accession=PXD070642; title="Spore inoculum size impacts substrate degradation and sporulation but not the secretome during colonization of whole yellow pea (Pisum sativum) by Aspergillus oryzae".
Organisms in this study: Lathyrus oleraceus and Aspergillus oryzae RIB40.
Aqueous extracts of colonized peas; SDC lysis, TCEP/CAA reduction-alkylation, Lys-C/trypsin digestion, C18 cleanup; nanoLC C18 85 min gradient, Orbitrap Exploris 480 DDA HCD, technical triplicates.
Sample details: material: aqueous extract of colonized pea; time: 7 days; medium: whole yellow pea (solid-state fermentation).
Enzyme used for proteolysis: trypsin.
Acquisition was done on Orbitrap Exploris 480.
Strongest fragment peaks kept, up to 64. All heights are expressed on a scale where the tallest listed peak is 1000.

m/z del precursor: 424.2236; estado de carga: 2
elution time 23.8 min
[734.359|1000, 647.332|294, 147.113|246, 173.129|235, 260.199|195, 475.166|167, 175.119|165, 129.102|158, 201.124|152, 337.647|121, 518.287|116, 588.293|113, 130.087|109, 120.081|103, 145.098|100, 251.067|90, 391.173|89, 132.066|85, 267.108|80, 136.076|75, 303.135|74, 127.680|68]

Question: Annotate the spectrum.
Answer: {"147.11": "y1 +K", "260.20": "y2 +I", "518.29": "y4 +EE", "647.33": "y5 +E", "734.36": "y6 +S", "201.12": "b2 +LS", "129.10": "y1-18", "130.09": "y1-17", "173.13": "a2", "475.17": "internal SEEE"}

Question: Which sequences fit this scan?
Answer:
#1 LSEEEIK (very high)

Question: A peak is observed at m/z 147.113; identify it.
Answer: The peak at m/z 147.113 is assigned to y1, which represents the last residue (K), charge 1+.

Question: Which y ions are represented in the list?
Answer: y1, y2, y4, y5 and y6.